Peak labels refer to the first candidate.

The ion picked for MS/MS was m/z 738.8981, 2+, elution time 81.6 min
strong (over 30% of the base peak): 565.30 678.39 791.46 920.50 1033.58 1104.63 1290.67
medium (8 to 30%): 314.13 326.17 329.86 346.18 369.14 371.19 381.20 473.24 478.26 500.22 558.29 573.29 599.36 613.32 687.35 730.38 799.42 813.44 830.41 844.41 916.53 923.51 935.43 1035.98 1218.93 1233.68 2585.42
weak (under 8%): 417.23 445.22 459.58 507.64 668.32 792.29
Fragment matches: y4 = 478.26 | y5 +S = 565.30 | y6 +L = 678.39 | y7 +I = 791.46 | y8 +E = 920.50 | y9 +L = 1033.58 | y10 +A = 1104.63 | y11 +E = 1233.68 | y12 +G = 1290.67 | b8 = 799.42 | b7-H2O = 668.32 | precursor-NH3 2+ = 730.38 | int. GEAL = 371.19
Sequence: SVGEALEILSFSPK
Est. probability: 0.99
Also possible: none close
Modified residues: none
Elemental formula: C67H109N15O22
Theoretical neutral mass: 1475.7872 Da
Mass error: -3.7 ppm
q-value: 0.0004
Stretches of unproven order: S1-V2, F11-K14

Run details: The proteins were cleaved with trypsin. For these measurements the instrument was timsTOF Pro.